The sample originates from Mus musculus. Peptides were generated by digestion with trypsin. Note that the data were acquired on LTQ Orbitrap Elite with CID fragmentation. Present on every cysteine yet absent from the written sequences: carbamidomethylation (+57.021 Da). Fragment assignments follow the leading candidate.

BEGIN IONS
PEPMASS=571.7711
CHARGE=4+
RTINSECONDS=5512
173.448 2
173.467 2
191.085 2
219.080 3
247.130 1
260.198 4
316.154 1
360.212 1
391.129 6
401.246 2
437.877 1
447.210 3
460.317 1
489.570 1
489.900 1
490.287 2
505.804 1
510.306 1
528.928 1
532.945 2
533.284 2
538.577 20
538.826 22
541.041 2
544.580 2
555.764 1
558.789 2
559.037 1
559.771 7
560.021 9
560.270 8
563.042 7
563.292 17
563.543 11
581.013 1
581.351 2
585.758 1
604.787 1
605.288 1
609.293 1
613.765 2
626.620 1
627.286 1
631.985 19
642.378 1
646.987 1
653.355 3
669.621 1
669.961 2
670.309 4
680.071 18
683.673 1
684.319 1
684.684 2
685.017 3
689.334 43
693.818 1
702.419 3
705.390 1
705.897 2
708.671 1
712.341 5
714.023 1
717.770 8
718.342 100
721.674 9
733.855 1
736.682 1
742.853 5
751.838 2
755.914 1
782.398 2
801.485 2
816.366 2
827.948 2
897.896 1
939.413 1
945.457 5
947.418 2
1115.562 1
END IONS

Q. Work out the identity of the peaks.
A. 191.085 a2 | 219.080 b2 | 260.198 y2 | 391.129 b4 | 447.210 b13^3 | 490.287 y4 | 544.580 b15^3 | 613.765 b12^2 | 631.985 y16^3 | 653.355 y5 | 670.309 b13^2 | 689.334 y18^3 | 718.342 y19^3 | 751.838 b14^2 | 782.398 y6 | 816.366 b15^2 | 897.896 b16^2 | 939.413 b17-18^2 | 945.457 y7 | 1115.562 y9

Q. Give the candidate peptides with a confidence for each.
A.
1. MSGN[+0.9840]GRELGEHGLYEYTELK, 95%

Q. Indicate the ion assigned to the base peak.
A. The peak at m/z 718.342 is the ion y19^3, which here means the last 19 residues (SGNGRELGEHGLYEYTELK), charge 3+.